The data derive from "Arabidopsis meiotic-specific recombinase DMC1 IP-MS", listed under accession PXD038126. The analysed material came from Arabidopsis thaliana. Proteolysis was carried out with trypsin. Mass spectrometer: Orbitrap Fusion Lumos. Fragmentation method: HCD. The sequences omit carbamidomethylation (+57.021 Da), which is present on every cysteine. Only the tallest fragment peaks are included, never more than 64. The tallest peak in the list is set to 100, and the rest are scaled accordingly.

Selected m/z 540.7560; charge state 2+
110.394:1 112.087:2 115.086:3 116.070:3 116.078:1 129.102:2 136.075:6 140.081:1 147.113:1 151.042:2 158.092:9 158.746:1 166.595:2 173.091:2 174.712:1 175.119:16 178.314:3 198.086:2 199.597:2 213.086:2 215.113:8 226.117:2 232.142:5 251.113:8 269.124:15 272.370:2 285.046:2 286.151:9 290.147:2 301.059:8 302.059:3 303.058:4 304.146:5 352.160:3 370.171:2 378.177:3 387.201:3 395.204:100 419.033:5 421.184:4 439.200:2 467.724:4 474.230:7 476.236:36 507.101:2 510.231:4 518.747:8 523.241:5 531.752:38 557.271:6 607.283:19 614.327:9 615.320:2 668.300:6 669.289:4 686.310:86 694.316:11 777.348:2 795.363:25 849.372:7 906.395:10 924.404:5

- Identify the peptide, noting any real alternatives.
  ERTSPDYGR
Probability correct: 99%

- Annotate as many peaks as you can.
  y1 175.119, y2 232.142, y3 395.204, y4 510.231, y5 607.283, y5(2+) 304.146, y6 694.316, y7 795.363, y8(2+) 476.236, b2 286.151, b3 387.201, b4 474.230, b6 686.310, b7 849.372, b8 906.395, y1-17 158.092, y2-17 215.113, y3-17 378.177, y7-18 777.348, y8-17(2+) 467.724, b2-17 269.124, b3-17 370.171, b6-18 668.300, b6-17 669.289, parent-18(2+) 531.752, internal PD 213.086, imm. R-17 112.087, imm. Y 136.075

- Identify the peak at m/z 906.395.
  The ion observed at m/z 906.395 is b8. It represents the first 8 residues (ERTSPDYG), charge 1+.

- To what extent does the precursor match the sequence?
  By calculation the m/z is 540.7571, which means an error of -2.0 ppm.

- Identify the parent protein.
  Serine/arginine-rich splicing factor RS40 (RS40, P92965), residues 219 to 227; the same sequence is also encoded elsewhere (other genes: 7).